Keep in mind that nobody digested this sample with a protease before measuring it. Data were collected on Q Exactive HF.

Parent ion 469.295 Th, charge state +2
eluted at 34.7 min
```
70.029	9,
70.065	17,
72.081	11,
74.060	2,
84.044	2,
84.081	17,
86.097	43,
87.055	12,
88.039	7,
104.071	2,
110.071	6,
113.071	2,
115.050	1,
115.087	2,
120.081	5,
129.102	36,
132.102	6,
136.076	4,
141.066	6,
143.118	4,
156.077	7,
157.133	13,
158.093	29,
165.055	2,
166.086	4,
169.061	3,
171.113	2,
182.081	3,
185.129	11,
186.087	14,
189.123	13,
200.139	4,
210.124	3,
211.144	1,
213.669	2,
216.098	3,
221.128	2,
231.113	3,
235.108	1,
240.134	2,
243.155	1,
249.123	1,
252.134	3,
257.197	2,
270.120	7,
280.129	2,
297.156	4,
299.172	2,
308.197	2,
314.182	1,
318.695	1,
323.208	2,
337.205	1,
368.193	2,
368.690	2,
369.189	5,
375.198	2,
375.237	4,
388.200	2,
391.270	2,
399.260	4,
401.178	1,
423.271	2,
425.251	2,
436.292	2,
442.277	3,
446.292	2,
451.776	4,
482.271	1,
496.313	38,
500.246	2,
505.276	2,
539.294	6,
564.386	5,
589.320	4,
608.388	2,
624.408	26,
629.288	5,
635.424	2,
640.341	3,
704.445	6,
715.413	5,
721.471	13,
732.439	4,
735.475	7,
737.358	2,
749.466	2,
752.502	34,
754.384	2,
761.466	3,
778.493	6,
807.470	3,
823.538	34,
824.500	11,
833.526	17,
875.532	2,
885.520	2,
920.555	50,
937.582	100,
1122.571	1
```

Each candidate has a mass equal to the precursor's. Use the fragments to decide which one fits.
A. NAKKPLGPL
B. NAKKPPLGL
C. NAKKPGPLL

B, which is NAKKPPLGL.

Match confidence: near certain, 99%
Peaks accounted for: 70.065 immonium P; 84.081 immonium K-NH3; 86.097 immonium L/I; 87.055 a1; 132.102 y1; 158.093 a2; 169.061 b2-NH3; 171.113 y2-H2O; 186.087 b2; 189.123 y2; 297.156 b3-NH3; 308.197 PPL internal; 314.182 b3; 318.695 b6²⁺; 323.208 KPP internal; 375.237 b7²⁺; 399.260 y4; 425.251 b4-NH3; 436.292 KPPL internal; 442.277 b4; 496.313 y5; 624.408 y6; 721.471 a7; 732.439 b7-NH3; 735.475 y7-NH3; 749.466 b7; 752.502 y7; 823.538 y8; 937.582 prec
Apparently also in the isolation window: LANTGIVNH, 2+, precursor 469.76. Ions: 156.077 y1; 185.129 b2; 270.120 y2; 299.172 b3; 369.189 y3; 482.271 y4; 539.294 y5; 640.341 y6; 754.384 y7